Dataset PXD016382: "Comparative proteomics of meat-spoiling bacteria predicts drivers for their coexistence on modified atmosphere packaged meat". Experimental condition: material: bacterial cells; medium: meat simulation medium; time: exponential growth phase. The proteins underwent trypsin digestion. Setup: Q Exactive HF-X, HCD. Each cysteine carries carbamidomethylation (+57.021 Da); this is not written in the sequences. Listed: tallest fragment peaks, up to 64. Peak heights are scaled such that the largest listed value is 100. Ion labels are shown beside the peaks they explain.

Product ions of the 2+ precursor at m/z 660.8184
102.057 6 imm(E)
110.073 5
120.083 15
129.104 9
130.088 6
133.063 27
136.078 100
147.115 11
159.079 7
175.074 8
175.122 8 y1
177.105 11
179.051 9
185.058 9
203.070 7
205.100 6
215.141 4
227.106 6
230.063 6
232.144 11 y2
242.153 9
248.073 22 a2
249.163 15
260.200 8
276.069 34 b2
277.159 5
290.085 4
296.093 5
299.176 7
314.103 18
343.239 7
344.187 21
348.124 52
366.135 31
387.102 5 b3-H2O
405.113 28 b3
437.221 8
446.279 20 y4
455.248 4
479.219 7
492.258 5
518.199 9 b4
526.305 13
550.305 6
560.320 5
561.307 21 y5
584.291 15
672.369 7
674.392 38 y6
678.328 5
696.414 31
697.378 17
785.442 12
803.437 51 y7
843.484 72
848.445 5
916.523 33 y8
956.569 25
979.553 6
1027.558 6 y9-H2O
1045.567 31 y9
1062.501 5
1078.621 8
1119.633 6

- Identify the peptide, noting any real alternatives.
  N(deam)CELELDTLGR, near certain

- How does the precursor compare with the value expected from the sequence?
  The deviation from the calculated m/z of 660.8086 is +14.8 ppm.

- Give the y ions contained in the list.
  y1, y2, y4, y5, y6, y7, y8 and y9.

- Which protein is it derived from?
  Asparagine--tRNA ligase (asnC, A0A1D2K913, Brochothrix thermosphacta), residues 252 to 262; the same sequence is also encoded elsewhere (other genes: 1).